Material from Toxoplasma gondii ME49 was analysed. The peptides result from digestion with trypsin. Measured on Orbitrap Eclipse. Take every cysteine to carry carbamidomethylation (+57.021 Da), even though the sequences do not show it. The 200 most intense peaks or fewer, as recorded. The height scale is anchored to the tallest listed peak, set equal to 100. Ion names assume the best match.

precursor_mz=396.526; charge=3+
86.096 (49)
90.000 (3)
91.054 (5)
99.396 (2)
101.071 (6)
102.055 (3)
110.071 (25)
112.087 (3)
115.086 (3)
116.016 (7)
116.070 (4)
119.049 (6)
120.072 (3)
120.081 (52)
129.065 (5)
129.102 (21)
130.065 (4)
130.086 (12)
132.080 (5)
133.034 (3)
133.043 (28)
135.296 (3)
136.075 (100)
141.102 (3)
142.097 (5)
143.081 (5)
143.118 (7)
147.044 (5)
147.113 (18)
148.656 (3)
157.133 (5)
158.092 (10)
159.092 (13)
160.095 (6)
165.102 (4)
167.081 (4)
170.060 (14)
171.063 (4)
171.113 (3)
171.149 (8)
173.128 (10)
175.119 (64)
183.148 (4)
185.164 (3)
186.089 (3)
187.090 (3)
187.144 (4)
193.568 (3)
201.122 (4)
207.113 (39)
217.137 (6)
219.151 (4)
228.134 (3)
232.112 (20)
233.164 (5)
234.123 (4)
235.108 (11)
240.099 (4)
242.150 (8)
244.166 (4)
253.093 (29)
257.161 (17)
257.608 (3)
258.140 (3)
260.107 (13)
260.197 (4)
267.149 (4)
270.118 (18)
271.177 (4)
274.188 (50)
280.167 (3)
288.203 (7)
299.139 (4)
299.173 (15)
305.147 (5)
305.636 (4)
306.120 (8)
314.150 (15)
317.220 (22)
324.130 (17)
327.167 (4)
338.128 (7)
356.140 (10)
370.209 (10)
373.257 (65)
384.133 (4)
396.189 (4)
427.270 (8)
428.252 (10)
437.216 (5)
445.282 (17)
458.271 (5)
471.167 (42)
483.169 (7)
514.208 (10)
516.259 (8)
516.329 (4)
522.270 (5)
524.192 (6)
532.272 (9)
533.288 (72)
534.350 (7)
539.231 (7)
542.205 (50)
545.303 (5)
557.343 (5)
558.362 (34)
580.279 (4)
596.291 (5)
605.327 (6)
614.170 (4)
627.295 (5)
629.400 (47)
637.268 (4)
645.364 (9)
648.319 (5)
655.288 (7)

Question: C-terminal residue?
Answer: The residue is arginine (R).

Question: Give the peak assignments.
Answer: y1 175.12, y2 274.19, y3 373.26, y4 533.29, y4^2 267.15, b3 356.14, b4 471.17, b5 542.21, b6 655.29, y1-17 158.09, y2-17 257.16, y4-17 516.26, b3-18 338.13, b5-18 524.19, a5 514.21, a6 627.30, HDA internal 324.13, MHD internal 384.13, HDAL internal 437.22, immonium L/I 86.10, immonium H 110.07, immonium R-17 112.09, immonium C(cam) 133.04

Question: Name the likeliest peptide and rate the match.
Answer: SMHDALCVVR
Est. probability: 99%

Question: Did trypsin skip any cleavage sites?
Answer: None.

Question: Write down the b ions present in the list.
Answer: b3, b4, b5 and b6.

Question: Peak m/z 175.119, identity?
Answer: m/z 175.119 is due to y1, that is, the last residue (R), charge 1+.